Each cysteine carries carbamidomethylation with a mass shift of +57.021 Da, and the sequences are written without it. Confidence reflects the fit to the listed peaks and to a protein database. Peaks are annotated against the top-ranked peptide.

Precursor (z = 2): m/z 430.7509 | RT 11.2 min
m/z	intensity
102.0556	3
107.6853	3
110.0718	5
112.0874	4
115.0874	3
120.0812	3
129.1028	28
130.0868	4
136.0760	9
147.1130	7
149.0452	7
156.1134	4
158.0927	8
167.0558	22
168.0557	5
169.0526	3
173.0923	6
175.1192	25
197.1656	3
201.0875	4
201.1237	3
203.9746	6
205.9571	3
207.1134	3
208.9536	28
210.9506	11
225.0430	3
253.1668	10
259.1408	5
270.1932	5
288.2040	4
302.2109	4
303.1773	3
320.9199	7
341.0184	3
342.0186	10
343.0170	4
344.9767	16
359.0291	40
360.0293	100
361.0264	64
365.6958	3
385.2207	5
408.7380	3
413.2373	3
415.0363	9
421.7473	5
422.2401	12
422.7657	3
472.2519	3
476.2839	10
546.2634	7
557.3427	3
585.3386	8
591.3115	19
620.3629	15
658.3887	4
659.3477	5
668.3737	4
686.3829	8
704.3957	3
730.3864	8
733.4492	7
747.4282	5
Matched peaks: 175.12 is y1, 476.28 is y4, 591.31 is y5, 270.19 is b2, 385.22 is b3, 472.25 is b4, 585.34 is b5, 686.38 is b6, 158.09 is y1-NH3, 259.14 is y2-NH3, 730.39 is y6-NH3, 365.70 is y6-NH3++, 253.17 is b2-NH3, 668.37 is b6-H2O, 557.34 is a5, 658.39 is a6, 421.75 is p-H2O++, 422.24 is p-NH3++, 112.09 is imm(R-NH3)
Candidate: LRDSITR
Probability correct: 80%
Alternatives: n/a

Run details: The sample derives from Homo sapiens. Experimental condition: strain: NB4; material: cells; genotype: BirA* ligase only (control); extract: neutravidin pulldown of biotinylated proteins; method: BioID, label-free DDA, Q Exactive HF-X. Cleavage enzyme: trypsin. Precursors were fragmented using HCD.